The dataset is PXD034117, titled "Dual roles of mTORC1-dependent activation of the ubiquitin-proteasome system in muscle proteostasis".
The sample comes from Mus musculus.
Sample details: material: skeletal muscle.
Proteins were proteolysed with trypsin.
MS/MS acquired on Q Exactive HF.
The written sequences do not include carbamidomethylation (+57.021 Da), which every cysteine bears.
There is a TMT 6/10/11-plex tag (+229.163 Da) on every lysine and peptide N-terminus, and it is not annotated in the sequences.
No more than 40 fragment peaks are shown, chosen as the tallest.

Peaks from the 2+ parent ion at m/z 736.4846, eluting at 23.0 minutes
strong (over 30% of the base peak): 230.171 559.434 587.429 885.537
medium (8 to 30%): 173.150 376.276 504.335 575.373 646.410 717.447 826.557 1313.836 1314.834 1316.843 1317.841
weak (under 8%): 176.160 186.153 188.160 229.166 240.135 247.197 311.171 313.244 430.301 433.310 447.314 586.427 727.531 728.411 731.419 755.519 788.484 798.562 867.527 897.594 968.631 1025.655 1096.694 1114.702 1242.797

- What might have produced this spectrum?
  KPAAAAGAK
Estimated probability: 99%

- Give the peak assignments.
    376.276 y1 +K
  447.314 y2 +A
  504.335 y3 +G
  575.373 y4 +A
  646.410 y5 +A
  717.447 y6 +A
  788.484 y7 +A
  885.537 y8 +P
  587.429 b1 +K
  755.519 b3 +PA
  826.557 b4 +A
  897.594 b5 +A
  968.631 b6 +A
  1025.655 b7 +G
  1096.694 b8 +A
  559.434 a1
  727.531 a3
  798.562 a4
  240.135 internal PAA
  311.171 internal PAAA
  230.171 tag ion